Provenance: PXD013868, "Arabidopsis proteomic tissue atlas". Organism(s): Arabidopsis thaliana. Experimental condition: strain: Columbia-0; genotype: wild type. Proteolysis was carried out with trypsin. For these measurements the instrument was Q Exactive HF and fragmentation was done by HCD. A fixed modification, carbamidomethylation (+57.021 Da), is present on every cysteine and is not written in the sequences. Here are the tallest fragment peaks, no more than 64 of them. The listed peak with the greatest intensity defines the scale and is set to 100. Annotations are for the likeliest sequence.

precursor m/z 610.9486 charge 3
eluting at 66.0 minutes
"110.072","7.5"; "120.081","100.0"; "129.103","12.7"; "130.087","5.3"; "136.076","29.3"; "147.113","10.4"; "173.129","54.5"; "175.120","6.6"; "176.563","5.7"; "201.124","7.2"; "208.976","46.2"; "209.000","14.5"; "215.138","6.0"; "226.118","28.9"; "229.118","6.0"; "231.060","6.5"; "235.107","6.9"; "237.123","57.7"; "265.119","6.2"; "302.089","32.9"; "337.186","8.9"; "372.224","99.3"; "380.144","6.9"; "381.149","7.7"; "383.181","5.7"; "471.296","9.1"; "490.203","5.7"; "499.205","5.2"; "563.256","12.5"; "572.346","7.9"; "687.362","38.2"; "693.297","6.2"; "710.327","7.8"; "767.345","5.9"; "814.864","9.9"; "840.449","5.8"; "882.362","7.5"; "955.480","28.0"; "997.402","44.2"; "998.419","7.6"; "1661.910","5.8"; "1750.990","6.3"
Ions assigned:
ion	m/z
Imm-F	120.081
y3	372.224
internal TV-CO	173.129
b8	997.402
y6	687.362
Imm-Y	136.076
internal PQ	226.118
y1-H2O	129.103
b4	563.256
y1	147.113
y4	471.296
y5	572.346
b5	710.327
b7	882.362
internal TV	201.124
internal DD	231.060
b5-NH3	693.297
b6	767.345
b8-H2O++	490.203
y1-NH3	130.087
b8++	499.205
Best candidate: QRYDFGDDFDTVPQK
Match confidence: 99%
Competing matches: none found
Mods: none
Chemical formula: C81H115N21O28
Explained intensity: 64%
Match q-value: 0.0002
Measured neutral mass: 1829.824 Da